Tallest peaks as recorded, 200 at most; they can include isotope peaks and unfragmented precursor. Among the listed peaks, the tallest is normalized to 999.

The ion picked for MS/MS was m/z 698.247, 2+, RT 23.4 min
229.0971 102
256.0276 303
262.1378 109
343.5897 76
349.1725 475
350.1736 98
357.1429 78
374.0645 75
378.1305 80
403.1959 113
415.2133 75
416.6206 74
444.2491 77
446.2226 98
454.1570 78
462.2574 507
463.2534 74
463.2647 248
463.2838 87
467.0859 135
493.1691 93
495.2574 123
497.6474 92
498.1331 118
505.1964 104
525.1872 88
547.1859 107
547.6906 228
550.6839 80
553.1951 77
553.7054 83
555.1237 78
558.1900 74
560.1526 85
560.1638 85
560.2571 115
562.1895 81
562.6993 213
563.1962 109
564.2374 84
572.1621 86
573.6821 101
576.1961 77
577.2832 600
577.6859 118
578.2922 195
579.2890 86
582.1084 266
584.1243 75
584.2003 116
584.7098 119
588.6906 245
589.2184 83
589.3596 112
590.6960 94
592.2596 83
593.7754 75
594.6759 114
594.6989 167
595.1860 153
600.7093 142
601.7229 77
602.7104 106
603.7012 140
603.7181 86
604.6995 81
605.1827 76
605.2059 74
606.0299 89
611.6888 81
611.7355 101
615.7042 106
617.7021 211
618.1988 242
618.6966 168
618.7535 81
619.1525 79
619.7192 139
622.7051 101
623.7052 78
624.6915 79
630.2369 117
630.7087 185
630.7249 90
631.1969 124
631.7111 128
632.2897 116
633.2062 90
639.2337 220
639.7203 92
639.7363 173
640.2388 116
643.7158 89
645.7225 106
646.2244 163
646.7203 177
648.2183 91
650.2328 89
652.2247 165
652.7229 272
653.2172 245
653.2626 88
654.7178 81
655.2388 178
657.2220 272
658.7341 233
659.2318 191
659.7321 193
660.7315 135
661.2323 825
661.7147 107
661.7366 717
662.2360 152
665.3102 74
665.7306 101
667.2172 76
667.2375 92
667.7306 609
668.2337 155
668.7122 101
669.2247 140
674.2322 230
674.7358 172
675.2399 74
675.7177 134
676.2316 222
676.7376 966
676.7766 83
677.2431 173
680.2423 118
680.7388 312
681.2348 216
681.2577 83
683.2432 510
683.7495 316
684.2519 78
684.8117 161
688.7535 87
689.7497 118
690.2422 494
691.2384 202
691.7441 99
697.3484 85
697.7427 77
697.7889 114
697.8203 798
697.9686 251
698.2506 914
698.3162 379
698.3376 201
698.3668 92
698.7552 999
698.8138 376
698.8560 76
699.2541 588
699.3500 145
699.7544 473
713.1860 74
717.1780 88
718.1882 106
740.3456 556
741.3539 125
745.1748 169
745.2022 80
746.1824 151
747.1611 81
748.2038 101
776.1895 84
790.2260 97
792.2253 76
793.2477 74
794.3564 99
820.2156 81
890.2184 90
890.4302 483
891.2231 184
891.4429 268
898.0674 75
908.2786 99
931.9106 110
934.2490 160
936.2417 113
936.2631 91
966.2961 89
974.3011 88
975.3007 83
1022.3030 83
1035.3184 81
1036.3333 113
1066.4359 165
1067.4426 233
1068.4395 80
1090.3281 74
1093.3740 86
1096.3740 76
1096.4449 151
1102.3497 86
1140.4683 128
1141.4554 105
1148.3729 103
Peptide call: NNASTDYDLSDK, carrying an iron(III) ion in place of three protons (+52.911 Da) at an undetermined site (90%)
Protein's organism: Homo sapiens | Measured neutral mass: 1394.479 Da
Peak identities:
* 229.0971 = b2
* 262.1378 = y2
* 349.1725 = y3
* 350.1736 = y3 isotope
* 444.2491 = y4-H2O
* 462.2574 = y4
* 463.2647 = y4 isotope
* 560.2571 = y5-NH3
* 577.2832 = y5
* 578.2922 = y5 isotope
* 584.2003 = y10^2+
* 698.2506 = p^2+
* 740.3456 = y6
* 741.3539 = y6 isotope
* 908.2786 = y7
* 934.2490 = b8
* 1096.3740 = y9

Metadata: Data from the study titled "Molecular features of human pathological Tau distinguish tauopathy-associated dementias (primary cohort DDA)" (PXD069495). Organism(s): Homo sapiens. The sample: material: cerebral cortex; clinical group: chronic traumatic encephalopathy; extract: sarkosyl-insoluble fraction. Proteins were digested with trypsin. Acquisition was done on timsTOF Pro.